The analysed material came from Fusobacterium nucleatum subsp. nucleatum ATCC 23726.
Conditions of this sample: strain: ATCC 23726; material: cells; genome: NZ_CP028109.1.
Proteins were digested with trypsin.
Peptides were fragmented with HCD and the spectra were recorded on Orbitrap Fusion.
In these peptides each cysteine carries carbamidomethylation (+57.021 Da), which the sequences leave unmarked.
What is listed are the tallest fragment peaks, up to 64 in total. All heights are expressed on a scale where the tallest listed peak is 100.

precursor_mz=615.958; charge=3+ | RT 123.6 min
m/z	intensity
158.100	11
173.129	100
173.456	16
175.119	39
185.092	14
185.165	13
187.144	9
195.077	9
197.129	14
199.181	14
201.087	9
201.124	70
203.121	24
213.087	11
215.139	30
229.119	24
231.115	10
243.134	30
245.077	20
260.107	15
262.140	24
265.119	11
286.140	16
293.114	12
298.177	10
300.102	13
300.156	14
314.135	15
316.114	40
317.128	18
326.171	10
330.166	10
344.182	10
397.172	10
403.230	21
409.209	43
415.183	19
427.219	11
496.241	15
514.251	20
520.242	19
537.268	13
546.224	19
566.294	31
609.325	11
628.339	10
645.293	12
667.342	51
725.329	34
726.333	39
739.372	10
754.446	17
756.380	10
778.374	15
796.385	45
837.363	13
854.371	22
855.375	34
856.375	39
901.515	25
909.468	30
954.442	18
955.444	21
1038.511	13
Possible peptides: {"MVDEAVYELETYLDR": "very high, 99%"}
PTMs: none | Molecular formula: C81H124N18O29S | Calculated mass: 1844.8502 Da | Backbone bonds with an ion: 10 of 14 | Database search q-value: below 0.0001
Matched peaks: y1 175.119, a2 203.121, b2 231.115, int EAV 300.156, int DEA 316.114, int LET-18 326.171, int LET 344.182, y3 403.230, int VDEA 415.183, b5 546.224, y4 566.294, b6 645.293, y5 667.342, y6-18 778.374, y6 796.385, y7 909.468, y8 1038.511